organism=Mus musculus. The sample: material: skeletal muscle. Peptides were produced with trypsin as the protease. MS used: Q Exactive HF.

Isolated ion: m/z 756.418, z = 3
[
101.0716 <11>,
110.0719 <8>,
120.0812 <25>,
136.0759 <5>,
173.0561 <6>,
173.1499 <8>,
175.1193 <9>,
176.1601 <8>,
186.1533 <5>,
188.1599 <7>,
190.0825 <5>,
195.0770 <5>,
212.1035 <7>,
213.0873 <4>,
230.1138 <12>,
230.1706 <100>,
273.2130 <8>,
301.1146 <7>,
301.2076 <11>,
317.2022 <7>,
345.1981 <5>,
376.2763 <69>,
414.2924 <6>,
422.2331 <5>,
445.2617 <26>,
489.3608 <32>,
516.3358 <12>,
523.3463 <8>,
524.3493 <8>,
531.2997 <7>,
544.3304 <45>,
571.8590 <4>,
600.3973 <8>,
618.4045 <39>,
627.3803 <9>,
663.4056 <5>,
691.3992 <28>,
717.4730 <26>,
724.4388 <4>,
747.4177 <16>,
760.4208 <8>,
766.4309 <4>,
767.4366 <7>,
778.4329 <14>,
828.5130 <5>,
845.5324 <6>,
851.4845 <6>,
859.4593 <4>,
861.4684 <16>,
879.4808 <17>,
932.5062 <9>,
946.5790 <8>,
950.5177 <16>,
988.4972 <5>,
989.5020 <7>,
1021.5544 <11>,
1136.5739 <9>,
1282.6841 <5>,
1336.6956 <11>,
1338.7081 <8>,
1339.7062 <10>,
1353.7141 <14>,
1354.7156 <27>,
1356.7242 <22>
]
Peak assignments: 376.2763 y1; 489.3608 y2; 618.4045 y3; 717.4730 y4; 845.5324 y5; 946.5790 y6; 317.2022 b1; 445.2617 b2; 544.3304 b3; 691.3992 b4; 778.4329 b5; 879.4808 b6; 950.5177 b7; 1021.5544 b8; 1136.5739 b9; 600.3973 y3-H2O; 760.4208 b5-H2O; 861.4684 b6-H2O; 932.5062 b7-H2O; 516.3358 a3; 663.4056 a4; 851.4845 a6; 173.0561 internal DG; 212.1035 internal QT-H2O; 230.1138 internal QT; 301.1146 internal DGQ; 101.0716 imm. Q; 120.0812 imm. F; 230.1706 cleaved tag
Assignment: [+229.1629]-SQVFSTAADGQTQVEIK[+229.1629]
Assignment confidence: near certain
Modifications: a TMT 6/10/11-plex tag on the N-terminus and a TMT 6/10/11-plex tag on K17 | Formula: C93[13C]8H165N23[15N]2O33 | Calculated mass: 2266.2211 Da | Backbone bonds with an ion: 15 of 16 | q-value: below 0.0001 | From protein: Stress-70 protein, mitochondrial (Hspa9, P38647) | Location: 469-485 | Taxon: Mus musculus | Measured neutral mass: 2266.232 Da | Stretches of unproven order: G10-Q11